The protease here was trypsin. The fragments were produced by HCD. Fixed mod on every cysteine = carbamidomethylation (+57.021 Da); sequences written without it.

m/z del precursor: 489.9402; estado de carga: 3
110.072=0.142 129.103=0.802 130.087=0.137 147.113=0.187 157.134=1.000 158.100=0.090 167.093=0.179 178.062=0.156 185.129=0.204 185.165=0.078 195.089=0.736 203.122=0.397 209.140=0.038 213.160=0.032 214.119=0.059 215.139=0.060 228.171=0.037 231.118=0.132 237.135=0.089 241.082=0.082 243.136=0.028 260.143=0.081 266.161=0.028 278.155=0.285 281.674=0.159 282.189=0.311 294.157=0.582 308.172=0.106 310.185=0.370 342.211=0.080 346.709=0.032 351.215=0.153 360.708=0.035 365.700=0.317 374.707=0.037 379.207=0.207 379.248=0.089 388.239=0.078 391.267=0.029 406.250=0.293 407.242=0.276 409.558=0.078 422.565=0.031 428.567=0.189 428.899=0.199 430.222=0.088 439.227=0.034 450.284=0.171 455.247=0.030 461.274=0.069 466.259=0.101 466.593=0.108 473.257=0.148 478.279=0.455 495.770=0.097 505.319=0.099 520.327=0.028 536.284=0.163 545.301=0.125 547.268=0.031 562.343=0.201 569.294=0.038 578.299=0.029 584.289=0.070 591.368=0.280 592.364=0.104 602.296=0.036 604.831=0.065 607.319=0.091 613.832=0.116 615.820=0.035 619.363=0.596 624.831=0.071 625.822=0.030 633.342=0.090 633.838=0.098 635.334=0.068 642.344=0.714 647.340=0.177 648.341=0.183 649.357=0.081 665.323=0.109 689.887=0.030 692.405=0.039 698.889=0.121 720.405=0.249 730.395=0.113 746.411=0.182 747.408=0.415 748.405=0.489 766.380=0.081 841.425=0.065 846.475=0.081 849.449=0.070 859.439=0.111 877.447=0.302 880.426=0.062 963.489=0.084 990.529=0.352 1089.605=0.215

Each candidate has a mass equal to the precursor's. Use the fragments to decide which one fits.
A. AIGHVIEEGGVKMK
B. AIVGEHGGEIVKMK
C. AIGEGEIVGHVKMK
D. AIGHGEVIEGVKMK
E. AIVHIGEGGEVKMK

A
Matched fragment ions of the b and y series: 27 for A, 9 for B, 9 for C, 14 for D and 15 for E.

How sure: secure, 99%
Assigned peaks: 110.072 imm H, 129.103 y(1)-H2O, 130.087 y(1)-NH3, 147.113 y(1), 157.134 a(2), 167.093 internal GH-CO, 185.129 b(2), 185.165 internal VI-CO, 195.089 internal GH, 209.140 internal HV-CO, 213.160 internal VI, 214.119 internal GGV, 215.139 internal IE-CO, 228.171 internal VK, 237.135 internal HV, 243.136 internal IE, 260.143 y(2)-H2O, 278.155 y(2), 281.674 y(5)^2, 294.157 internal GHV, 308.172 internal IGH, 310.185 y(6)^2, 351.215 a(4), 360.708 b(7)^2, 365.700 y(7)-H2O^2, 374.707 y(7)^2, 379.207 b(4), 388.239 y(3)-H2O, 406.250 y(3), 407.242 internal IGHV, 409.558 y(11)^3, 428.567 y(12)^3, 428.899 y(12)^3 iso1, 430.222 y(8)-H2O^2, 439.227 y(8)^2, 450.284 a(5), 466.259 y(13)^3, 466.593 y(13)^3 iso1, 478.279 b(5), 495.770 y(9)^2, 505.319 y(4), 545.301 y(10)^2, 562.343 y(5), 591.368 b(6), 604.831 y(11)-H2O^2, 613.832 y(11)^2, 619.363 y(6), 633.342 y(12)-H2O^2, 633.838 y(12)-NH3^2, 642.344 y(12)^2, 689.887 y(13)-H2O^2, 698.889 y(13)^2, 720.405 b(7), 730.395 y(7)-H2O, 748.405 y(7), 849.449 b(8), 859.439 y(8)-H2O, 877.447 y(8), 963.489 b(10), 990.529 y(9), 1089.605 y(10)